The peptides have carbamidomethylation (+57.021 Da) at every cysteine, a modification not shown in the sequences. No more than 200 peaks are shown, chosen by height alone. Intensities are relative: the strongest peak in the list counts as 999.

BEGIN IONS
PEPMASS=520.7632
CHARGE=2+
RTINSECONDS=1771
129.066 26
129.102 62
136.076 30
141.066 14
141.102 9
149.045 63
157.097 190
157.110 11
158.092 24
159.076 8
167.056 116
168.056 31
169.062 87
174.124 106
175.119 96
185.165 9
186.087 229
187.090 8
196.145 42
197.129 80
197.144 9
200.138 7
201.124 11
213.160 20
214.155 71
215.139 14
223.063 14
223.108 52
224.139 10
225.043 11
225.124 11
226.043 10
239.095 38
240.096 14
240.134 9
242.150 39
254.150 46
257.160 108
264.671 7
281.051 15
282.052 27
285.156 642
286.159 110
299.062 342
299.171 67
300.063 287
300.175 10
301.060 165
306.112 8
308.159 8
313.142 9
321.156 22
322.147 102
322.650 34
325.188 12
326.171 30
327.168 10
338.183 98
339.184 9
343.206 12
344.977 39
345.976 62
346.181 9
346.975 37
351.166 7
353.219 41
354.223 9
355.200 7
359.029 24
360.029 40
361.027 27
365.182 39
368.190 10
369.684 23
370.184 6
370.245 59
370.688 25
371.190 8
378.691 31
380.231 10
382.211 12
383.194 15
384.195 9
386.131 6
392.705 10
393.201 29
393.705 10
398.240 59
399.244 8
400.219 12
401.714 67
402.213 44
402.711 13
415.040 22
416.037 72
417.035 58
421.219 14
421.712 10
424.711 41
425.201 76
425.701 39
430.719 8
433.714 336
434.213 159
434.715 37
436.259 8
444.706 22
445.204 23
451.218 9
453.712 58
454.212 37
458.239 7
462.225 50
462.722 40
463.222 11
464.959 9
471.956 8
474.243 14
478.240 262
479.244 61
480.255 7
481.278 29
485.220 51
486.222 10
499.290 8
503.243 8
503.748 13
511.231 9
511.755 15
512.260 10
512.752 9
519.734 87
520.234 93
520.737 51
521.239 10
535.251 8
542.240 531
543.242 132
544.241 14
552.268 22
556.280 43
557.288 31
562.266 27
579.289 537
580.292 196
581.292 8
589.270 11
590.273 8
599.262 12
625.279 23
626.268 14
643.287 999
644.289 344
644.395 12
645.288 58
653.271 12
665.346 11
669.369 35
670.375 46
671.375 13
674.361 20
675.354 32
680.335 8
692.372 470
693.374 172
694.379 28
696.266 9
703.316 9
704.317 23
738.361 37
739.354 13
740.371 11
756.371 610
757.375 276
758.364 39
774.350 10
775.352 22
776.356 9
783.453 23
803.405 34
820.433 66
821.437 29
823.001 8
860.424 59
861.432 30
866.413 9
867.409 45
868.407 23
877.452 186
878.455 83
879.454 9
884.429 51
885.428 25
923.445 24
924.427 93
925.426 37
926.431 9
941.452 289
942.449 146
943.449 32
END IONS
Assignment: VGQLTGM(+15.99)YR [0.99]
Modified residues: oxidation on M7 | Calculated mass: 1039.5121 Da | Intensity explained: 70% | Protein's organism: Homo sapiens | Precursor neutral mass: 1039.512 Da | Order not shown by the fragments: none
Fragment matches: y5 = 643.287, b3 = 285.156, y6 = 756.371, y5-CH4SO = 579.289, y4 = 542.240, y6-CH4SO = 692.372, y5 M+1 = 644.289, y7-H2O²⁺ = 433.714, y8 = 941.452, y6 M+1 = 757.375, y4-CH4SO = 478.240, int. GQ = 186.087, y5-CH4SO M+1 = 580.292, b2 = 157.097, y8-CH4SO = 877.452, y6-CH4SO M+1 = 693.374, y7-H2O²⁺ M+1 = 434.213, y8 M+1 = 942.449, y4 M+1 = 543.242, b3 M+1 = 286.159, a3 = 257.160, y5²⁺ = 322.147, y2 = 338.183, y1 = 175.119, y8-NH3 = 924.427, y8-CH4SO M+1 = 878.455, int. LT-H2O = 197.129, int. QL-CO = 214.155, int. GQL = 299.171, y7-CH4SO = 820.433, a2 = 129.102, y4-CH4SO M+1 = 479.244, a4 = 370.245, b4 = 398.240, y5 M+2 = 645.288, y7 = 884.429, y3 = 485.220, y8-H2O²⁺ = 462.225, y7-NH3 = 867.409, int. QL = 242.150, y7-H2O²⁺ M+2 = 434.715, y6-H2O = 738.361, y8-NH3 M+1 = 925.426, y5²⁺ M+1 = 322.650, y8 M+2 = 943.449, y6²⁺ = 378.691, immonium Y = 136.076, b5-H2O = 481.278, y7-CH4SO M+1 = 821.437, y6-CH4SO M+2 = 694.379, y7 M+1 = 885.428, y1-NH3 = 158.092, y8-H2O = 923.445, y5-H2O = 625.279, y6-H2O²⁺ = 369.684, y7-NH3 M+1 = 868.407, y2-NH3 = 321.156, p-H2O²⁺ = 511.755, y3-CH4SO = 421.219, int. LT = 215.139, int. TG-H2O = 141.066, y4 M+2 = 544.241, int. GQLT = 400.219, y1-H2O = 157.110, int. GQL M+1 = 300.175, p-H2O²⁺ M+1 = 512.260, b4-H2O = 380.231, y3 M+1 = 486.222, y5-H2O²⁺ = 313.142, y8-CH4SO M+2 = 879.454, y2 M+1 = 339.184, b8 = 866.413, y8-NH3 M+2 = 926.431, int. GQ M+1 = 187.090, b4 M+1 = 399.244, int. TG = 159.076, b5 = 499.290, y5-CH4SO M+2 = 581.292, int. TGM(+15.99) = 306.112, y6-H2O²⁺ M+1 = 370.184

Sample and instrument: The sample material stems from Homo sapiens. The fragments were produced by HCD.